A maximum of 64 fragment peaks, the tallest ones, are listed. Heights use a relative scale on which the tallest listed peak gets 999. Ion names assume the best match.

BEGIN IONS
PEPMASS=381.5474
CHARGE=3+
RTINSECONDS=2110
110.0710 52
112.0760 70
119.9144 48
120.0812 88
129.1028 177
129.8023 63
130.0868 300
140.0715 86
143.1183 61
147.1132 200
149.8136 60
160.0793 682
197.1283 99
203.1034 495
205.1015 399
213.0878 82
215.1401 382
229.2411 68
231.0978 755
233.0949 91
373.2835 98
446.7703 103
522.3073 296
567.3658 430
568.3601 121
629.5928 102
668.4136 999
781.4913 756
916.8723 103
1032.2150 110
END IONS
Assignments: y_6 (668.4136), y_7 (781.4913), TE internal (231.0978), TE-28 internal (203.1034), y_5 (567.3658), a_2 (205.1015), IT internal (215.1401), y_1-17 (130.0868), y_1 (147.1132), y_1-18 (129.1028), y_8-18^2 (446.7703), IT-18 internal (197.1283), y_3 (373.2835), b_2 (233.0949), TE-18 internal (213.0878), immonium H (110.0710)
First choice: MTEITGHLIK (prob. 99%)
Molecular formula: C50H87N13O15S
Monoisotopic mass: 1141.6165 Da
Precursor mass error: +3.4 ppm
Protein's organism: Homo sapiens
Order taken from the database: M1-T2, G6-H7

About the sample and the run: The specimen is from Homo sapiens. Proteins were digested with trypsin. Ions fragmented via HCD.